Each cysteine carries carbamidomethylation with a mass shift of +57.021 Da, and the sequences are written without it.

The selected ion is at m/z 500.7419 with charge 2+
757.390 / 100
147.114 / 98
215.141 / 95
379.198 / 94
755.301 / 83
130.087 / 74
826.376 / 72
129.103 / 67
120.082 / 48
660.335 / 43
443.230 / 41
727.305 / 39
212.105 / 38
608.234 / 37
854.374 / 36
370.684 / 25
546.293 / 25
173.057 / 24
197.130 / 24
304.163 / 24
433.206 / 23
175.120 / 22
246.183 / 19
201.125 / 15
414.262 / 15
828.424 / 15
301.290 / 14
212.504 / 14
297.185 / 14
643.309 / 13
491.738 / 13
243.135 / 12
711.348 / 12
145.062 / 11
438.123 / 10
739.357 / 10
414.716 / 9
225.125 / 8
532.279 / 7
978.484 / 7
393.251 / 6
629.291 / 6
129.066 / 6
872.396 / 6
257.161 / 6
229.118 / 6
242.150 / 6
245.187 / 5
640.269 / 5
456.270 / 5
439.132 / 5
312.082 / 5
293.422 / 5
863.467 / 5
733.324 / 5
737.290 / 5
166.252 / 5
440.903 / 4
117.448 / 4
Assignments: 147.114 [y1 +K]; 246.183 [y2 +V]; 393.251 [y3 +F]; 757.390 [y7]; 379.198 [y7^2]; 828.424 [y8 +A]; 414.716 [y8^2]; 443.230 [y9^2 +G]; 173.057 [b2 +DG]; 438.123 [b5 +AGD[Cation:Na]]; 608.234 [b7 +VA]; 755.301 [b8 +F]; 854.374 [b9 +V]; 129.103 [y1-H2O]; 130.087 [y1-NH3]; 370.684 [y7-NH3^2]; 737.290 [b8-H2O]; 145.062 [a2]; 727.305 [a8]; 826.376 [a9]; 491.738 [precursor-H2O^2]; 129.066 [int(GA)]; 120.082 [immonium F]
Match: DGAGDVAFVK with a sodium ion in place of a proton (+21.982 Da) (unlocalised), probability 0.90
Organism: Homo sapiens

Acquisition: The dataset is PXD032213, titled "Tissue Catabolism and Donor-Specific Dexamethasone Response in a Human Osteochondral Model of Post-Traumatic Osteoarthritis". In terms of species, the sample is from Homo sapiens. Sample details: material: explant culture medium; clinical group: normal (Collins grade 0-1); treatment: mechanical injury + TNF-alpha/IL-6/sIL-6R; dose: 60% strain impact; 25 ng/mL TNF-alpha + 50 ng/mL IL-6 + 250 ng/mL sIL-6R; time: pooled medium days 3-21; medium: low-glucose phenol red-free DMEM. Enzymatic digestion was performed using trypsin. Instrument: Q Exactive HF-X; fragmentation: HCD.